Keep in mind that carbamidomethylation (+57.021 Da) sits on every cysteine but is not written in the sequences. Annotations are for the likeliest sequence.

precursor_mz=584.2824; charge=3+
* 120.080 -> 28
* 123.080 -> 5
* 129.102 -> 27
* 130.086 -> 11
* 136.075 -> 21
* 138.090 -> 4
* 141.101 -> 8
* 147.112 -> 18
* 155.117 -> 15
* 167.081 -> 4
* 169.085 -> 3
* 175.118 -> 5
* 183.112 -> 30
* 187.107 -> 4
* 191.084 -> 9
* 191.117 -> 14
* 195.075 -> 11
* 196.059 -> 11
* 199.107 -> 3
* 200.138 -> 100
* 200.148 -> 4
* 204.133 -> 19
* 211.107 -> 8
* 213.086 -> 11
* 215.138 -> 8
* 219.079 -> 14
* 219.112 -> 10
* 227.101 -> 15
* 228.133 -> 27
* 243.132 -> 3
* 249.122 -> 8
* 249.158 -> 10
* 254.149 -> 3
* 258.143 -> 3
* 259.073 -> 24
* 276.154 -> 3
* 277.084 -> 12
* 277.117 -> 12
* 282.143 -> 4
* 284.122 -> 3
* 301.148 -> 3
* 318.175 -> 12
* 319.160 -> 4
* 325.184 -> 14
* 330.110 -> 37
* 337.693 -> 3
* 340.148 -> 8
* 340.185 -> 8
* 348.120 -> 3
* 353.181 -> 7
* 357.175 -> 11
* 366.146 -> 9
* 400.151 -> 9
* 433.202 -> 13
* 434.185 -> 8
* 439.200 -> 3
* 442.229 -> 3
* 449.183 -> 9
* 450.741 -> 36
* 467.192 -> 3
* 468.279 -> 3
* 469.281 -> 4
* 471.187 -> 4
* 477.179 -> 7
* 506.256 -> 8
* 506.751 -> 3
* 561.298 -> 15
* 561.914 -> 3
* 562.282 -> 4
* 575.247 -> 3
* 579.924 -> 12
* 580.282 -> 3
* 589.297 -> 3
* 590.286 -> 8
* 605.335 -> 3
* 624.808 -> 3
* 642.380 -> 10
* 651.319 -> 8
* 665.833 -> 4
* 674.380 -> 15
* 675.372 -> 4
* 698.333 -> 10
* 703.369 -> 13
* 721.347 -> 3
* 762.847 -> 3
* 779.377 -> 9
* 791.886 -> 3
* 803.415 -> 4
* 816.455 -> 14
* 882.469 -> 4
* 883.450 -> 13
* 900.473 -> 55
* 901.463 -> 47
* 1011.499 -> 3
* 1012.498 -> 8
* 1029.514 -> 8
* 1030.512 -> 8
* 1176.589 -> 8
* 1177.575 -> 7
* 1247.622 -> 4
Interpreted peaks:
m/z 120.08: imm F
m/z 129.10: y1-H2O
m/z 130.09: y1-NH3
m/z 147.11: y1
m/z 187.11: y2-NH3
m/z 191.08: internal-M[Oxidation]A-CO
m/z 191.12: internal-AF-CO
m/z 199.11: internal-EP-CO
m/z 200.14: a2
m/z 204.13: y2
m/z 211.11: b2-NH3
m/z 215.14: internal-LE-CO
m/z 219.08: internal-M[Oxidation]A
m/z 219.11: internal-AF
m/z 227.10: internal-EP
m/z 228.13: b2
m/z 243.13: internal-LE
m/z 249.12: internal-FE-CO
m/z 259.07: internal-EM[Oxidation]-H2O
m/z 277.08: internal-EM[Oxidation]
m/z 277.12: internal-FE
m/z 301.15: y3-NH3
m/z 318.18: y3
m/z 330.11: internal-EM[Oxidation]A-H2O
m/z 337.69: y6 2+
m/z 340.15: b3-NH3
m/z 340.19: internal-PEI
m/z 348.12: internal-EM[Oxidation]A
m/z 357.18: b3
m/z 366.15: internal-M[Oxidation]AF
m/z 433.20: y4
m/z 442.23: y8-NH3 2+
m/z 450.74: y8 2+
m/z 468.28: internal-PEIK
m/z 506.26: y9-H2O 2+
m/z 506.75: y9-NH3 2+
m/z 561.30: y5
m/z 575.25: b5
m/z 580.28: y10-NH3 2+
m/z 674.38: y6
m/z 803.42: y7
m/z 882.47: y8-H2O
m/z 883.45: y8-NH3
m/z 900.47: y8
m/z 1011.50: y9-H2O
m/z 1012.50: y9-NH3
m/z 1029.51: y9
m/z 1030.51: y9 M+1
m/z 1176.59: y10
m/z 1247.62: y11
Peptide call: NLEM[Oxidation]AFEPEIKDNGK, 99%
Chemical formula: C75H119N19O27S; Monoisotopic mass: 1749.8244 Da; Precursor error: +0.6 ppm; Neutral mass: 1749.825 Da; Order taken from the database: N1-L2

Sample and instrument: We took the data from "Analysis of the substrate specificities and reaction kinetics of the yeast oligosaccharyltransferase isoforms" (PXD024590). Source species: Saccharomyces cerevisiae. Conditions of this sample: strain: BY4742 derivative; material: purified oligosaccharyltransferase complex; genotype: OST3 complex only (ost6 deletion, OST3 overexpression, OST4-1D4 tag); extract: tryptic peptides, EndoH deglycosylated. The protease used was trypsin. Tandem mass spectra were obtained on Q Exactive by means of HCD fragmentation.